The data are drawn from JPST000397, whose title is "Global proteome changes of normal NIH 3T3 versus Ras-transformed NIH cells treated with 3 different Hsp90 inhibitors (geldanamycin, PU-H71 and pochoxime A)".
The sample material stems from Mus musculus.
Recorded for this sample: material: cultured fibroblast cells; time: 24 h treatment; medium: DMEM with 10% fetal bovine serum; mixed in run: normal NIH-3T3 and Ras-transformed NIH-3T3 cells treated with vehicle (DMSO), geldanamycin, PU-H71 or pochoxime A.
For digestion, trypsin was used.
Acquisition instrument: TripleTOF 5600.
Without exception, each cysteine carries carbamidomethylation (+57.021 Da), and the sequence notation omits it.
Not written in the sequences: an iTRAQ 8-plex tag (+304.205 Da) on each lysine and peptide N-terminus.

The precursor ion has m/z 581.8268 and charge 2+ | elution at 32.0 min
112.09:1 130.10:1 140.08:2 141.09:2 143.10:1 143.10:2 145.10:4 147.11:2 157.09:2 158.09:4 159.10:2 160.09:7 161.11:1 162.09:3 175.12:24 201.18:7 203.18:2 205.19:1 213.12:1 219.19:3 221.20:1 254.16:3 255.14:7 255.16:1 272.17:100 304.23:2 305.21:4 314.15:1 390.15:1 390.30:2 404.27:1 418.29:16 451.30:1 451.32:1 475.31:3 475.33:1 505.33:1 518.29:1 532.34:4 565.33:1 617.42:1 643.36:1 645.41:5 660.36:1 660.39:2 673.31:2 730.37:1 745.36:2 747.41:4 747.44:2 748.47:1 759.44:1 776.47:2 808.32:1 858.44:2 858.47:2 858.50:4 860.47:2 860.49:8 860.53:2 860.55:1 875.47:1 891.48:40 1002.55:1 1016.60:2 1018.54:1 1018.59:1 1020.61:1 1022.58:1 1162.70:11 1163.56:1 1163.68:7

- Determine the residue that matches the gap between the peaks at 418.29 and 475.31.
  The gap amounts to 57.02; the matching residue is glycine (G) at residue mass 57.02.

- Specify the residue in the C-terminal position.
  Arginine, written R.

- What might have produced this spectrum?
  LGGLMDPR
Assignment confidence: 99%

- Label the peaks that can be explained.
  175.12 y1+; 272.17 y2+; 745.36 y7+; 418.29 b1+; 475.31 b2+; 532.34 b3+; 645.41 b4+; 776.47 b5+; 891.48 b6+; 158.09 y1-NH3+; 254.16 y2-H2O+; 255.14 y2-NH3+; 390.30 a1+; 617.42 a4+; 112.09 imm. R-NH3; 305.21 whole tag

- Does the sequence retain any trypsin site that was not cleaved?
  It has none.

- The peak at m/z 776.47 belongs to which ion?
  The peak at m/z 776.47 comes from b5+, that is, the first 5 residues (LGGLM), charge 1+.